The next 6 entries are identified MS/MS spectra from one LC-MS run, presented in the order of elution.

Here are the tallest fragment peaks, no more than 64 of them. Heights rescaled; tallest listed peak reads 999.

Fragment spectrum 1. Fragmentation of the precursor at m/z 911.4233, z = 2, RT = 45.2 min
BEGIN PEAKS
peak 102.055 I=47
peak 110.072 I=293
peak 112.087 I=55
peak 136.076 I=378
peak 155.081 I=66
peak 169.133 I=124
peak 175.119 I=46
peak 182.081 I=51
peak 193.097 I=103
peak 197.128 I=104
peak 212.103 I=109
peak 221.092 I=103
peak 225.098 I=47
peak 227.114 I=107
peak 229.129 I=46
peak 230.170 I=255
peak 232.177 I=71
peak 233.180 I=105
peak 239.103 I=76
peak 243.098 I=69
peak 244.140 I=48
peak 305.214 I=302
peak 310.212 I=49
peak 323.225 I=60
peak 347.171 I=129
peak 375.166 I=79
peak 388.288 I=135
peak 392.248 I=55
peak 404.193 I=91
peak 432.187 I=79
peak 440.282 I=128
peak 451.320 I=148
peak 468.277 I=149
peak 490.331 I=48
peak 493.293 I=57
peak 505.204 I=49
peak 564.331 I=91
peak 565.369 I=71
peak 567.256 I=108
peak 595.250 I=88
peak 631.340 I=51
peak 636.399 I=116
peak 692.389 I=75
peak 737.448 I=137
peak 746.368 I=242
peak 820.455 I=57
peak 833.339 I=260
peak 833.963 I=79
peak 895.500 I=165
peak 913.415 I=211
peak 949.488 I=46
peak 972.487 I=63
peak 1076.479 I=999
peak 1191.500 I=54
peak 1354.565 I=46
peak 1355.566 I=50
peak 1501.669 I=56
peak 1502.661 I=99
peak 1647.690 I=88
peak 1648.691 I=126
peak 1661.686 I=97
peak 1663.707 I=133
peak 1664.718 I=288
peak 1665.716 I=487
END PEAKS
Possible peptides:
#1 (+304.21)-YYDSRPGGYGYGY (confident, 99%)
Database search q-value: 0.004 | Observed mass: 1820.832 Da | Stretches of unproven order: S4-R5, P6-Y11
Identified fragments: y10 at 1076.48; Y immonium at 136.08; whole tag at 305.21; y8 at 833.34; b3 at 746.37; b1 at 468.28; a1 at 440.28; PGG internal at 212.10; y2-H2O at 221.09; PGGYGY internal at 595.25; PGGY internal at 375.17; PGGYG internal at 432.19; y2 at 239.10; R-NH3 immonium at 112.09; y11 at 1191.50; y1 at 182.08; b2 at 631.34; y12 isotope at 1355.57; y12 at 1354.57

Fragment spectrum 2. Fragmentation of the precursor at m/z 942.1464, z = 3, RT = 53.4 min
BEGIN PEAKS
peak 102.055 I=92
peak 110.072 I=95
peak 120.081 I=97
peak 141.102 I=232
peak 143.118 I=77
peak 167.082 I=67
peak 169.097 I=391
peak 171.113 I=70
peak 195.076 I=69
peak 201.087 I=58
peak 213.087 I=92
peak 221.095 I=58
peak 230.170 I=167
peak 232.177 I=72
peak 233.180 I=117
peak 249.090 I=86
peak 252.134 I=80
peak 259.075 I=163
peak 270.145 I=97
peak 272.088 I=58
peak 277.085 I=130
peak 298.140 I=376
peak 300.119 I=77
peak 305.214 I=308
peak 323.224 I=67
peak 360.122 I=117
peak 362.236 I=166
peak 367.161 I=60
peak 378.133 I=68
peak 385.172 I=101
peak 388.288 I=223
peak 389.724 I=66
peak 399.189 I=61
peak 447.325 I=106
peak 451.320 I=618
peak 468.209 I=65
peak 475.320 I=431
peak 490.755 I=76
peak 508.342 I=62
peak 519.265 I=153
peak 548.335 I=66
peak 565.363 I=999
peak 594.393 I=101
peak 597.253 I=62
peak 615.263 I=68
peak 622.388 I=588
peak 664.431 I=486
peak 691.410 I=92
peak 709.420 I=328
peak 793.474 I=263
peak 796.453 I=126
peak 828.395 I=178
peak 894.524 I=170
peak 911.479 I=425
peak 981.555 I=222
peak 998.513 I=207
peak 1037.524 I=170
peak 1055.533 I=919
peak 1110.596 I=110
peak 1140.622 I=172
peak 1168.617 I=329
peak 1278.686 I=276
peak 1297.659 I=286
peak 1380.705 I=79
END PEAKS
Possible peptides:
#1 (+304.21)-GLFSSDSGIEM(+15.99)TPAESTEVNK(+304.21) selected as M+1 (confident, 99%)
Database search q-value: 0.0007 | Observed mass: 2823.417 Da (M+1 peak) | Stretches of unproven order: M11-T12, P13-A14
Identified fragments: y2 at 565.36; b8 at 1055.53; y1 at 451.32; b3 at 622.39; y3 at 664.43; b2 at 475.32; b6 at 911.48; PA internal at 169.10; PAE internal at 298.14; b9 at 1168.62; b4 at 709.42; whole tag at 305.21; b10 at 1297.66; y9 at 1278.69; y4 at 793.47; PA-CO internal at 141.10; y6 at 981.56; b7 at 998.51; a9 at 1140.62; b8-H2O at 1037.52; y5 at 894.52; b1 at 362.24; EM(+15.99)-H2O internal at 259.08; EM(+15.99) internal at 277.09; b5 at 796.45; EM(+15.99)T-H2O internal at 360.12; y7 at 1110.60; a2 at 447.33; a3 at 594.39; PAES internal at 385.17; F immonium at 120.08; TPA internal at 270.15; E immonium at 102.06; b4-H2O at 691.41; M(+15.99)T internal at 249.09; TPA-H2O internal at 252.13; b11-CH4SO at 1380.71; GI-CO internal at 143.12; GI internal at 171.11; PAESTE internal at 615.26; EM(+15.99)T internal at 378.13; y2-NH3 at 548.34; TPAE internal at 399.19; M(+15.99)T-CO internal at 221.10; AE internal at 201.09

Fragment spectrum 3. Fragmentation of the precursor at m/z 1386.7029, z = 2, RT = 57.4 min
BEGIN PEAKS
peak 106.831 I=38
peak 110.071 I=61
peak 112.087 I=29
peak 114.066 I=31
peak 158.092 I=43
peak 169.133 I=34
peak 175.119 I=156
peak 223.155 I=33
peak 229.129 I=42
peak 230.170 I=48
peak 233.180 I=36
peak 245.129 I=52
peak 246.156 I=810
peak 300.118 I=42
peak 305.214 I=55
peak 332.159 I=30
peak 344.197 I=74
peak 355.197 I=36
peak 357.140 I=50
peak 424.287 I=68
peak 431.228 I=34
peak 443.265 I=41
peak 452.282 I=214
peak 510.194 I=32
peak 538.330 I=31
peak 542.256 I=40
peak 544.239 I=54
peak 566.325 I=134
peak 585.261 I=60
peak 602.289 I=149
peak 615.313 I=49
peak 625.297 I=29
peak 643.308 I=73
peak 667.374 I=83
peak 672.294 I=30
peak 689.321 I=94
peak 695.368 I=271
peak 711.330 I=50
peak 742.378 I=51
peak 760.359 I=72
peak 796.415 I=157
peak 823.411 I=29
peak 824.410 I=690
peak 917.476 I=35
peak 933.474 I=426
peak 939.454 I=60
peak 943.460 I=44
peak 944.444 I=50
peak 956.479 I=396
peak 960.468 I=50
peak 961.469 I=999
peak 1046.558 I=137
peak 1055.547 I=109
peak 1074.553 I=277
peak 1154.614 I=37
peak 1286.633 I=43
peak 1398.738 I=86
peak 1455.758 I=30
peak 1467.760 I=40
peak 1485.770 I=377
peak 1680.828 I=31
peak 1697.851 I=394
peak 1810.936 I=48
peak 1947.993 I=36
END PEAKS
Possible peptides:
#1 (+304.21)-FNEEHIPDSPFVVPVASPSGDAR selected as M+1 (confident, 99%)
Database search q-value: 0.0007 | Observed mass: 2771.391 Da (M+1 peak) | Stretches of unproven order: P7-D8, P10-F11, P14-V15, P18-D21
Identified fragments: b5 at 961.47; y2 at 246.16; b4 at 824.41; a5 at 933.47; y10 at 956.48; y17 at 1697.85; y15 at 1485.77; b6 at 1074.55; b3 at 695.37; b1 at 452.28; a4 at 796.42; y1 at 175.12; y6 at 602.29; a6 at 1046.56; b2 at 566.33; y11 at 1055.55; y7 at 689.32; y14 at 1398.74; a3 at 667.37; PFV internal at 344.20; PDSPFV internal at 643.31; y8 at 760.36; a1 at 424.29; H immonium at 110.07; y10-NH3 at 939.45; y6-NH3 at 585.26; whole tag at 305.21; PDSPF internal at 544.24; PF internal at 245.13; b5-NH3 at 944.44; PSGD internal at 357.14; y18 at 1810.94; b5-H2O at 943.46; y1-NH3 at 158.09; b8 at 1286.63; PDS internal at 300.12; y2-NH3 at 229.13; PFVV internal at 443.27; y15-H2O at 1467.76; y12 at 1154.61; PVAS internal at 355.20; y19 at 1947.99; SPFV internal at 431.23; NEEH internal at 510.19; a2 at 538.33; y17-NH3 at 1680.83; SPF internal at 332.16; y7-NH3 at 672.29; R-NH3 immonium at 112.09

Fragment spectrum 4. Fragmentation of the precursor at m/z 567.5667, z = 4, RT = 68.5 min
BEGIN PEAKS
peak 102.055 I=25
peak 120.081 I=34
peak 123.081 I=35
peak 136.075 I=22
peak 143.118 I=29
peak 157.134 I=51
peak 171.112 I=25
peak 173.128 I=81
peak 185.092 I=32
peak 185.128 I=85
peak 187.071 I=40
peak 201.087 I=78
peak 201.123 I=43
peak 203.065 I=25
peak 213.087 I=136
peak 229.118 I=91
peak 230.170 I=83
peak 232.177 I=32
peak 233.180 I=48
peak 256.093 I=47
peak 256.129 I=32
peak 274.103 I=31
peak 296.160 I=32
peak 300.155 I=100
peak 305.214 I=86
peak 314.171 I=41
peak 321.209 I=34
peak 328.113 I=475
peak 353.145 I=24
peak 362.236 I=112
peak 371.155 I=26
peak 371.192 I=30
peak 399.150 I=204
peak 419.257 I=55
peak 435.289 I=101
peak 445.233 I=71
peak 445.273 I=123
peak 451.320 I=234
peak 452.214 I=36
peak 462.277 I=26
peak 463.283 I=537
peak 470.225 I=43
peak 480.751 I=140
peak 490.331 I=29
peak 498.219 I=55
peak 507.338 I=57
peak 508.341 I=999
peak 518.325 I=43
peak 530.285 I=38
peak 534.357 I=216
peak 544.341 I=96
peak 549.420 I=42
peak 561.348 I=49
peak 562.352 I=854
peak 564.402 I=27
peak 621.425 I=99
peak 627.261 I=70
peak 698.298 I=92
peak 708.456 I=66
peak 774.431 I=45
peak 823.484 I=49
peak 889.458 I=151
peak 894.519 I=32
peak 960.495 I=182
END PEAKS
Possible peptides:
#1 (+304.21)-GTVPDDAVEALADSLGK(+304.21) selected as M+1 (confident, 99%)
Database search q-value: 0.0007 | Observed mass: 2266.238 Da (M+1 peak) | Stretches of unproven order: P4-D5, V8-L11
Identified fragments: y2 at 508.34; b3 at 562.35; b2 at 463.28; PDD internal at 328.11; y1 at 451.32; a3 at 534.36; PDDA internal at 399.15; b7 at 960.50; b6 at 889.46; PD internal at 213.09; b2-H2O at 445.27; b1 at 362.24; a2 at 435.29; AVE internal at 300.16; y3 at 621.43; b3-H2O at 544.34; VE internal at 229.12; whole tag at 305.21; AL internal at 185.13; TV-CO internal at 173.13; EA internal at 201.09; PDDAVE internal at 627.26; y4 at 708.46; PDDAV internal at 498.22; AL-CO internal at 157.13; y5 at 823.48; ADS-H2O internal at 256.09; b5 at 774.43; TV internal at 201.12; EAL internal at 314.17; DA internal at 187.07; EAL-H2O internal at 296.16; PD-CO internal at 185.09; y6 at 894.52; ADS internal at 274.10; AVEA internal at 371.19; y2-H2O at 490.33; AV-CO internal at 143.12; AV internal at 171.11; DS internal at 203.07; E immonium at 102.06

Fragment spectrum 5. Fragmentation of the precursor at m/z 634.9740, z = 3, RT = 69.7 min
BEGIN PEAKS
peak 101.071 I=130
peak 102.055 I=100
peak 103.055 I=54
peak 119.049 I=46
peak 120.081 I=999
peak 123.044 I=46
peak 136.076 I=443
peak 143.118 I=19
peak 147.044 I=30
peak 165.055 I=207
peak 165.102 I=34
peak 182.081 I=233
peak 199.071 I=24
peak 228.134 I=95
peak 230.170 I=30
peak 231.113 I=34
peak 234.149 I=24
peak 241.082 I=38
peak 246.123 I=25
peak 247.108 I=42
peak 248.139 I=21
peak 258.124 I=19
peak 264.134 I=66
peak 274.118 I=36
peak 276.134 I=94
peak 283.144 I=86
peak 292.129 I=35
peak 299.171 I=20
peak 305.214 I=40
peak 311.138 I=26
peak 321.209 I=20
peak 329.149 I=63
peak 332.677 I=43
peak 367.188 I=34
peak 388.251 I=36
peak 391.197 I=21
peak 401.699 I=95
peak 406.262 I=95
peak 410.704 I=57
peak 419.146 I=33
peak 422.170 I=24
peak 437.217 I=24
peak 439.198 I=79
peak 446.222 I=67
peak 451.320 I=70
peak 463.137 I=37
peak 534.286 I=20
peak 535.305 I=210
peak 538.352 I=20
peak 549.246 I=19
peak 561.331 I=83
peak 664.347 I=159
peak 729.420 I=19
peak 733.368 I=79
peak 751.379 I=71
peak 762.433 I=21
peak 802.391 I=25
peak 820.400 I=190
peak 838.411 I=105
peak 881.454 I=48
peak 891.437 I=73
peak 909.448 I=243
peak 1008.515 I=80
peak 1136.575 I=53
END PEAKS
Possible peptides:
#1 (+304.21)-TEESSAVQYFQFY (confident, 99%)
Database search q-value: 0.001 | Observed mass: 1901.900 Da | Stretches of unproven order: Y9-Q11
Identified fragments: F immonium at 120.08; Y immonium at 136.08; b6 at 909.45; y1 at 182.08; b2 at 535.31; b5-H2O at 820.40; b3 at 664.35; Q immonium at 101.07; b5 at 838.41; E immonium at 102.06; b1 at 406.26; VQ internal at 228.13; FQ internal at 276.13; b7 at 1008.52; b4-H2O at 733.37; y3-H2O at 439.20; b6-H2O at 891.44; b4 at 751.38; QY-CO internal at 264.13; y2 at 329.15; b8 at 1136.58; a6 at 881.45; whole tag at 305.21; QY internal at 292.13; y2-H2O at 311.14; VQY internal at 391.20; FQ-CO internal at 248.14; AVQ internal at 299.17

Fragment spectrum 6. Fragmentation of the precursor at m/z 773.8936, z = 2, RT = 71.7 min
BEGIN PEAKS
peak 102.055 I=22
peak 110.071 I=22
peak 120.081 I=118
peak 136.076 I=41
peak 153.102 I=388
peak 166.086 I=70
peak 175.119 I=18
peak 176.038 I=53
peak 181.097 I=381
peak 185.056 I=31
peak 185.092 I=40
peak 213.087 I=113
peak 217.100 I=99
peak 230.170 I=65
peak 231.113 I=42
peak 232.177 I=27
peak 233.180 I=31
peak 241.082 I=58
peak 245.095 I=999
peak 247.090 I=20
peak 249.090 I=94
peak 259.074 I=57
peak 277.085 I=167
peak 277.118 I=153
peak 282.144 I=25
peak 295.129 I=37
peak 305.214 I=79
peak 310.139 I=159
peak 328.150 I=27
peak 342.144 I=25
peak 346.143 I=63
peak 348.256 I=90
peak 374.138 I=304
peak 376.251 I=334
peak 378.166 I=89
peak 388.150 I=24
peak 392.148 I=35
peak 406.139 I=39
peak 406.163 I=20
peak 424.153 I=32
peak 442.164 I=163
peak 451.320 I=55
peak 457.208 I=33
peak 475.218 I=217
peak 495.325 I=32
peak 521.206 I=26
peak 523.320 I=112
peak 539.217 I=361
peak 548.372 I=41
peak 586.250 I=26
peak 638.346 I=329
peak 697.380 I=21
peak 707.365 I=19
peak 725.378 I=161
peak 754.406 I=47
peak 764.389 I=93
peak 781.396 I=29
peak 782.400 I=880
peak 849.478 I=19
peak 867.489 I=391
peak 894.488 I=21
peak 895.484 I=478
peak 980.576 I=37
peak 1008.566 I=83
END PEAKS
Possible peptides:
#1 (+304.21)-AFDSGIIPM(+15.99)EF (confident, 99%)
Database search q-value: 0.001 | Observed mass: 1545.773 Da | Stretches of unproven order: none
Identified fragments: PM(+15.99) internal at 245.10; b5 at 782.40; b6 at 895.48; a6 at 867.49; y4 at 539.22; b1 at 376.25; b3 at 638.35; PM(+15.99)E internal at 374.14; y4-CH4SO at 475.22; M(+15.99)E internal at 277.09; y3 at 442.16; b4 at 725.38; y2-H2O at 277.12; F immonium at 120.08; b2 at 523.32; PM(+15.99)-CO internal at 217.10; M(+15.99)E-CO internal at 249.09; b5-H2O at 764.39; a1 at 348.26; y3-CH4SO at 378.17; b7 at 1008.57; whole tag at 305.21; y1 at 166.09; M(+15.99)E-H2O internal at 259.07; a5 at 754.41; a7 at 980.58; y2 at 295.13; a2 at 495.33; y3-H2O at 424.15; y4-H2O at 521.21; E immonium at 102.06; a4 at 697.38; b4-H2O at 707.37

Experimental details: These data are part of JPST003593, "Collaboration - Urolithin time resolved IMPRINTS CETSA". Taxonomy: Homo sapiens. Sample details: strain: HEK293; material: cells; fraction: 8. Digestion protease: trypsin. Instrument: Q Exactive; fragmentation: HCD.